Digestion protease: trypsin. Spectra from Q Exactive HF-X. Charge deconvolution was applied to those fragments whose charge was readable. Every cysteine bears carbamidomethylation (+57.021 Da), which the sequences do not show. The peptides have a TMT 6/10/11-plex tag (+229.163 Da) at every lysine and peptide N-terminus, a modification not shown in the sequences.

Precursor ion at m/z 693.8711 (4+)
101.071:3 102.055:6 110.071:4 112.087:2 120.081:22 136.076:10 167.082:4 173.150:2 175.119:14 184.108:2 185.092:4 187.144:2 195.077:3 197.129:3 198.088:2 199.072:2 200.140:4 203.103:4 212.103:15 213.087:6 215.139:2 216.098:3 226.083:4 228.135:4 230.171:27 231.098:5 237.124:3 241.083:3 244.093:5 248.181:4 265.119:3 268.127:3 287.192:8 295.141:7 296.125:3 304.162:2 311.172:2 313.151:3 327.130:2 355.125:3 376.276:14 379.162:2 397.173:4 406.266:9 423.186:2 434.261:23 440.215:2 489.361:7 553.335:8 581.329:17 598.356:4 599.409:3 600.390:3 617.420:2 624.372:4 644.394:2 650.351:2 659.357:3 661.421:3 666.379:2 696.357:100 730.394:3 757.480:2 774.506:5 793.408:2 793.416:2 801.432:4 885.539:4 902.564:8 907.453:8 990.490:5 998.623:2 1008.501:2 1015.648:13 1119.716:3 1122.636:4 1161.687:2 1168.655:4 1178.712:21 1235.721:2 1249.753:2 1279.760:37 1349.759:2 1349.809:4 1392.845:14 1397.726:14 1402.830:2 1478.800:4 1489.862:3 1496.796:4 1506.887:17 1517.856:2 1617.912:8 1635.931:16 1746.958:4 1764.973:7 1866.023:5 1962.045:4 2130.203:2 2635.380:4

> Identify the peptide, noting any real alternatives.
GFFDPNTEENLTYLQLKER - 0.99

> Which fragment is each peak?
101.071 immonium Q
102.055 immonium E
112.087 immonium R-NH3
120.081 immonium F
136.076 immonium Y
175.119 y_1
184.108 int. PN-CO
185.092 int. DP-CO
187.144 int. LT-CO
197.129 int. LT-H2O
198.088 int. NT-H2O
200.140 int. NL-CO
203.103 int. TE-CO
212.103 int. PN
213.087 int. DP
215.139 int. LT
216.098 int. NT
226.083 int. EN-H2O
228.135 int. NL
230.171 cleaved tag
231.098 int. TE
237.124 int. TY-CO
244.093 int. EN
265.119 int. TY
287.192 b_1
295.141 int. PNT-H2O
304.162 y_2
313.151 int. PNT
327.130 int. DPN
406.266 a_2
434.261 b_2
553.335 a_3
581.329 b_3
599.409 int. QLK
600.390 int. LKE
644.394 y_3-NH3
661.421 y_3
696.357 b_4
757.480 y_4-NH3
774.506 y_4
793.408 b_5
885.539 y_5-NH3
902.564 y_5
907.453 b_6
990.490 b_7-H2O
998.623 y_6-NH3
1008.501 b_7
1015.648 y_6
1161.687 y_7-NH3
1178.712 y_7
1279.760 y_8
1392.845 y_9
1489.862 y_10-NH3
1506.887 y_10
1617.912 y_11-H2O
1635.931 y_11
1746.958 y_12-H2O
1764.973 y_12
1866.023 y_13
1962.045 y_14-H2O

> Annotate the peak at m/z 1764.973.
What appears at m/z 1764.973 is y_12, namely the last 12 residues (EENLTYLQLKER), charge 1+.

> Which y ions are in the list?
y1, y2, y3, y4, y5, y6, y7, y8, y9, y10, y11, y12 and y13.

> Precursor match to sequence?
m/z (calc) = 693.8707; error = +0.6 ppm.